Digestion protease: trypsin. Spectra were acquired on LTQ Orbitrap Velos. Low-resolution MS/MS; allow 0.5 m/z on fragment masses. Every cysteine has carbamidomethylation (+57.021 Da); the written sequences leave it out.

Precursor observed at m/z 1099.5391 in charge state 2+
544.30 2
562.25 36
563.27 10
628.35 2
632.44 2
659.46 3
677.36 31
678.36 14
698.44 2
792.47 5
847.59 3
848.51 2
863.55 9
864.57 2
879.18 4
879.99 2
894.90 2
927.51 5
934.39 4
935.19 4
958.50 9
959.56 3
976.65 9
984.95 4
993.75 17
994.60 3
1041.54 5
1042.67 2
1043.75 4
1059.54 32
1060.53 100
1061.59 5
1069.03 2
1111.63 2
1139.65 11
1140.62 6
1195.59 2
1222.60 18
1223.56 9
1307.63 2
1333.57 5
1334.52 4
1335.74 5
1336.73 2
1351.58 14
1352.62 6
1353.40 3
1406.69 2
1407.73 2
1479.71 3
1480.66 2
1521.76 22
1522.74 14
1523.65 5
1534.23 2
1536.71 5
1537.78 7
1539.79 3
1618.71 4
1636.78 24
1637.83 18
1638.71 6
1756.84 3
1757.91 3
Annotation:
y6+: 562.25
y11+: 1059.54
y7+: 677.36
b15+: 1636.78
b14+: 1521.76
y12+: 1222.60
b15+ M+1: 1637.83
y19++: 993.75
b14+ M+1: 1522.74
y7+ M+1: 678.36
y13+: 1351.58
b10+: 1139.65
y6+ M+1: 563.27
y9+: 863.55
b9+: 976.65
y12+ M+1: 1223.56
b9-H2O+: 958.50
b10+ M+1: 1140.62
y13+ M+1: 1352.62
y15+: 1536.71
y8+: 792.47
b12+: 1335.74
y13-H2O+: 1333.57
y11-H2O+: 1041.54
b15-H2O+: 1618.71
y17++: 879.18
y17+: 1756.84
y17+ M+1: 1757.91
y14+: 1479.71
b8+: 847.59
y11-H2O+ M+1: 1042.67
y9+ M+1: 864.57
y6-H2O+: 544.30
y14+ M+1: 1480.66
b12+ M+1: 1336.73
a10+: 1111.63
b13+: 1406.69
Candidate: IVTQGYGKEYPVADN(deam)GSVSGR
Probability: 0.98
Mods: deamidation on N15
Theoretical neutral mass: 2197.0651 Da
Backbone bonds with an ion: 11 of 20
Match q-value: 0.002